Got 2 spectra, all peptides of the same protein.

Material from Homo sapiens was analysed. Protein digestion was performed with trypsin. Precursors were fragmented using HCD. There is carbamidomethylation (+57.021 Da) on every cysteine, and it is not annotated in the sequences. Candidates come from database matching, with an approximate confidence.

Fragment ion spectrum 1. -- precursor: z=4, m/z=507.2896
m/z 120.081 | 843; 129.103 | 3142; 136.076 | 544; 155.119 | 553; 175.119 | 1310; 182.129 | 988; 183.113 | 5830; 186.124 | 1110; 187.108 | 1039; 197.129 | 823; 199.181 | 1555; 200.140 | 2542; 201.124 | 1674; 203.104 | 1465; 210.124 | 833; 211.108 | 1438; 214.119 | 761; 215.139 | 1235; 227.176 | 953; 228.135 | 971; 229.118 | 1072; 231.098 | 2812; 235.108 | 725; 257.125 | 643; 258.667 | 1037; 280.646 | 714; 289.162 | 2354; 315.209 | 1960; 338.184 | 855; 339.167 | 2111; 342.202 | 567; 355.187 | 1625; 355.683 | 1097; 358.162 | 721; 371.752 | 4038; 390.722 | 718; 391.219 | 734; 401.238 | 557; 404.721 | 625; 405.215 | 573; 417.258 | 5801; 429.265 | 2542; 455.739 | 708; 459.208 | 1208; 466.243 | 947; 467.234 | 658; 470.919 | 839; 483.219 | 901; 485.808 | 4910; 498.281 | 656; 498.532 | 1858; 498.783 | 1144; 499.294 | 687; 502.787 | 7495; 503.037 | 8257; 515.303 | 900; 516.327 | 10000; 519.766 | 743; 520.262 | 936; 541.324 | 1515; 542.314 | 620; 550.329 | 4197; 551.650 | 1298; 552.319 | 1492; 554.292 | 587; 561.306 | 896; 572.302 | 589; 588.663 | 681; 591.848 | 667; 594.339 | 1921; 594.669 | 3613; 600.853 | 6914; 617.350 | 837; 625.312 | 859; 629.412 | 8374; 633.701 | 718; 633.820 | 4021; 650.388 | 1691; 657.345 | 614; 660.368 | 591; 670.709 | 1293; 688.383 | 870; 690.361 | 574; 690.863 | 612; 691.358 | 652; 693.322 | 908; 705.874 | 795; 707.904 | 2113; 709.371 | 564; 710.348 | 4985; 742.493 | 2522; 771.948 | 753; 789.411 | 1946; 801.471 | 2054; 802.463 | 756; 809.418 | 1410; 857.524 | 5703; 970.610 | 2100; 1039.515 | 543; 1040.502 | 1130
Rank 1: QVQQKDVTEIDILVKNR
Posterior probability: 0.99
Assignments: 175.119: y1+, 183.113: int VT-H2O, 199.181: int IL-CO, 200.140: a2+, 201.124: int VT, 203.104: int TE-CO, 210.124: b2-H2O+, 211.108: b2-NH3+, 227.176: int IL, 228.135: b2+, 229.118: int ID, 231.098: int TE, 257.125: int QQ, 258.667: y4++, 289.162: y2+, 315.209: y5++, 338.184: b3-H2O+, 339.167: b3-NH3+, 342.202: int IDI, 355.187: b6-H2O++, 358.162: int EID, 371.752: y6++, 404.721: b7-H2O++, 405.215: b7-NH3++, 417.258: y3+, 429.265: y7++, 455.739: b8-NH3++, 459.208: int TEID, 466.243: b4-H2O+, 485.808: y8++, 502.787: parent-H2O++++, 503.037: parent-NH3++++, 516.327: y4+, 519.766: b9-H2O++, 520.262: b9-NH3++, 541.324: y9-H2O++, 550.329: y9++, 591.848: y10-H2O++, 594.339: b5-H2O+, 600.853: y10++, 629.412: y5+, 633.820: b11-H2O++, 650.388: y11++, 690.361: b12-H2O++, 690.863: b12-NH3++, 691.358: b12-NH3++ 13C, 707.904: y12++, 709.371: b6-H2O+, 710.348: b6-NH3+, 742.493: y6+, 771.948: y13++, 809.418: b7-NH3+, 857.524: y7+, 970.610: y8+, 1039.515: b9-NH3+

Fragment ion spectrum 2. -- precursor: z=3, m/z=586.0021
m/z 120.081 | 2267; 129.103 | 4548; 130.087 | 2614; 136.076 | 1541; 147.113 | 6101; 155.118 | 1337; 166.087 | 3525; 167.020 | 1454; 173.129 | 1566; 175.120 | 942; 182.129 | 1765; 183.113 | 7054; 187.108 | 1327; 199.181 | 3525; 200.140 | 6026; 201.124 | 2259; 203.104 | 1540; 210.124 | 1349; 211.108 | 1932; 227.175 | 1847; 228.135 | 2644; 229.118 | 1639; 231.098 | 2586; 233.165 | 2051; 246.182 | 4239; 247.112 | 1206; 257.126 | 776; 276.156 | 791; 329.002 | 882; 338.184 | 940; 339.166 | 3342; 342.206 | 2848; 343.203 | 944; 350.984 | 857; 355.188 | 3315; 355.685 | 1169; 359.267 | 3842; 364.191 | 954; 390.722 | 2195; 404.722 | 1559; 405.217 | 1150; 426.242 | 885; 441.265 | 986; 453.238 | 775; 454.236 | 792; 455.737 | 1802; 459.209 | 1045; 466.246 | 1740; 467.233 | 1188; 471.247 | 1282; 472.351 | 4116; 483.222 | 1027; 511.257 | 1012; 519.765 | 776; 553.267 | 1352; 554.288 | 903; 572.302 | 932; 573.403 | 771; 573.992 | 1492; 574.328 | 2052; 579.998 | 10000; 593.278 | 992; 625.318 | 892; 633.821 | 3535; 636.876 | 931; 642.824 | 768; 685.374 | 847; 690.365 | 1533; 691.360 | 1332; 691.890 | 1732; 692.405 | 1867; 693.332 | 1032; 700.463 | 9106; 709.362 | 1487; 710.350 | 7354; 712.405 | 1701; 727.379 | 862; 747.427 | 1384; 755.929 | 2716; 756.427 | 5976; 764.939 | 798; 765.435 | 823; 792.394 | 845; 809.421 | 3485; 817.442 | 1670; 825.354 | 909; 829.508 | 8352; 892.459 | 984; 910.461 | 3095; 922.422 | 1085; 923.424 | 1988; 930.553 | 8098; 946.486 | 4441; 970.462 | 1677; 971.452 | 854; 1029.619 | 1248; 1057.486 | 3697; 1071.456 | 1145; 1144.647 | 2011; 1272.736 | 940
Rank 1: QVQQKDVTEIDILVK
Posterior probability: 0.99
Assignments: 129.103: y1-H2O+, 130.087: y1-NH3+, 147.113: y1+, 173.129: int VT-CO, 183.113: int VT-H2O, 199.181: int IL-CO, 200.140: a2+, 201.124: int VT, 203.104: int TE-CO, 210.124: b2-H2O+, 211.108: b2-NH3+, 227.175: int IL, 228.135: b2+, 229.118: int ID, 231.098: int TE, 246.182: y2+, 257.126: int QQ, 338.184: b3-H2O+, 339.166: b3-NH3+, 342.206: int IDI, 355.188: b6-H2O++, 359.267: y3+, 364.191: b6++, 404.722: b7-H2O++, 455.737: b8-NH3++, 459.209: int TEID, 466.246: b4-H2O+, 471.247: int EIDI, 472.351: y4+, 519.765: b9-H2O++, 579.998: parent-H2O+++, 633.821: b11-H2O++, 636.876: y11++, 642.824: b11++, 690.365: b12-H2O++, 700.463: y6+, 709.362: b6-H2O+, 710.350: b6-NH3+, 727.379: b6+, 755.929: y13-H2O++, 756.427: y13-NH3++, 764.939: y13++, 765.435: y13++ 13C, 809.421: b7-NH3+, 829.508: y7+, 910.461: b8-NH3+, 930.553: y8+, 1029.619: y9+, 1144.647: y10+, 1272.736: y11+

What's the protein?
Glycoprotein integral membrane protein 1 (GINM1, Q9NU53).

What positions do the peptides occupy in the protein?
QVQQKDVTEIDILVK (143-157), QVQQKDVTEIDILVKNR (143-159).

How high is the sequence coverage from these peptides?
5% coverage, from 17 of 330 residues.